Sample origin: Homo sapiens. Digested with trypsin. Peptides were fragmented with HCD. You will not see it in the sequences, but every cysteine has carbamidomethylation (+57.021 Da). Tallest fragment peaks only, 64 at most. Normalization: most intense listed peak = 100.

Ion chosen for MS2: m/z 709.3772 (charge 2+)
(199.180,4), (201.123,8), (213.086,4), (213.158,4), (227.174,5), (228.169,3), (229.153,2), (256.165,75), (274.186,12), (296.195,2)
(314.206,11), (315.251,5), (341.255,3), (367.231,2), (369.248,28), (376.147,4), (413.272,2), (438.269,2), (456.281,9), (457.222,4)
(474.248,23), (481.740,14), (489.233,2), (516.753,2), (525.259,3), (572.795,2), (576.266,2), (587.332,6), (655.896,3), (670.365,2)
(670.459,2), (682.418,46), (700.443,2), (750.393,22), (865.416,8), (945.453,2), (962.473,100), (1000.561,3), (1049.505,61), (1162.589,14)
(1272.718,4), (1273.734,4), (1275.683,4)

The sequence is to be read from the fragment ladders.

The 2+ precursor at m/z 709.3772 corresponds to a neutral mass of 1416.740 Da.

Take water plus a proton (19.018) as the start and read the y series from the C-terminus:
y? 474.248: +455.230 = residues left unassigned
y? 587.332: +113.084 = L/I
y? 750.393: +163.061 = Y
y? 865.416: +115.023 = D
y? 962.473: +97.057 = P
y? 1049.505: +87.032 = S
y? 1162.589: +113.084 = L/I
y? 1275.683: +113.094 = L/I
Remainder from the last y ion to MH+: 142.06 = possibly A + A

b series, read from the N-terminus, beginning at a proton (1.007):
b2 256.165: +255.158 = a gap that could be R + V
b3 369.248: +113.083 = L/I
b4 456.281: +87.033 = S

Putting the steps together: <142.06>LLSPDYL<455.230>. This is not a full sequence. Mass does not tell L from I, so L stands for either.

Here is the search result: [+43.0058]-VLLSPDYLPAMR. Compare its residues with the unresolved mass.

142.06 = [+43.0058]-V (calculated 142.074)
455.230 = PAMR (calculated 455.231)
Calculated mass 1416.744 Da; observed 1416.740 Da.

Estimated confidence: 99%
Interpreted peaks: internal-LL-CO 199.180, internal-LS 201.123, internal-PD 213.086, internal-LL 227.174, a2 228.169, b2 256.165, internal-LLS-H2O 296.195, internal-LLS 314.206, a3 341.255, b3 369.248, internal-PDY 376.147, b4-H2O 438.269, b4 456.281, y4-NH3 457.222, y4 474.248, y8^2 481.740, internal-PDYL 489.233, y9^2 525.259, y10-H2O^2 572.795, y5 587.332, y6 750.393, y7 865.416, y8-NH3 945.453, y8 962.473, y9 1049.505, y10 1162.589, y11 1275.683